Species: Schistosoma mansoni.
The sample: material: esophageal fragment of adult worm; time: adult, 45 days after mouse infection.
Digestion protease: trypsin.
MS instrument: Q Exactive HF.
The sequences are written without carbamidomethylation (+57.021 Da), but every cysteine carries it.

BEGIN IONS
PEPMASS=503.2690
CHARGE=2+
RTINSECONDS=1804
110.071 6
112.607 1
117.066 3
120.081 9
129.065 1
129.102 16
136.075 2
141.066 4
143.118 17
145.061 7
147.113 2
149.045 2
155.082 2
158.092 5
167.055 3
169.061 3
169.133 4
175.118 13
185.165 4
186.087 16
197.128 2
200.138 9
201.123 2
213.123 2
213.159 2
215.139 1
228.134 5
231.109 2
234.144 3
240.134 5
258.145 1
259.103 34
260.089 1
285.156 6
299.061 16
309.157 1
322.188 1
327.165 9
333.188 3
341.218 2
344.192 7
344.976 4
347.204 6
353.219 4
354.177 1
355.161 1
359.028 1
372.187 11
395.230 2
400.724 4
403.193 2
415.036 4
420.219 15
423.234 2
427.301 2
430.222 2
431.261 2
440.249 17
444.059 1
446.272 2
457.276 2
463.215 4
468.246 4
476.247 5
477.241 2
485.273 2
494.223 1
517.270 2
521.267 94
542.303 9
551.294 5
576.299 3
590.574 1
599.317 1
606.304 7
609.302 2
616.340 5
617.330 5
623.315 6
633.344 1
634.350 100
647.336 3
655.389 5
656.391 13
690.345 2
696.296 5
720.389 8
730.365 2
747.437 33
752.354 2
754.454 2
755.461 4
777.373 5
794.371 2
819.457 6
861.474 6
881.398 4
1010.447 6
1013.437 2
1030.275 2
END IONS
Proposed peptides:
- SGNLLTSGTR, 0.99
Modified residues: none
Formula: C40H72N14O16
Calculated monoisotopic mass: 1004.5251 Da
Precursor error: -1.6 ppm
Explained intensity: 55%
Cleavages seen: 8 of 9
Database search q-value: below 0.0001
Protein: Putative titin (G4V6G9)
Position in protein: 469-478
Neutral mass: 1004.523 Da
Order not shown by the fragments: S1-G2
Ions assigned: a(2) = 117.066 | b(2) = 145.061 | y(1)-NH3 = 158.092 | y(1) = 175.118 | internal LT-H2O = 197.128 | internal NL-CO = 200.138 | internal LT = 215.139 | internal NL = 228.134 | a(3) = 231.109 | b(3) = 259.103 | internal GNL = 285.156 | y(3) = 333.188 | internal NLL = 341.218 | a(4) = 344.192 | b(4)-H2O = 354.177 | b(4)-NH3 = 355.161 | b(4) = 372.187 | y(4)-NH3 = 403.193 | y(4) = 420.219 | a(5) = 457.276 | b(5)-NH3 = 468.246 | b(5) = 485.273 | y(5) = 521.267 | y(6)-H2O = 616.340 | y(6)-NH3 = 617.330 | y(6) = 634.350 | b(8) = 730.365 | y(7) = 747.437 | y(8) = 861.474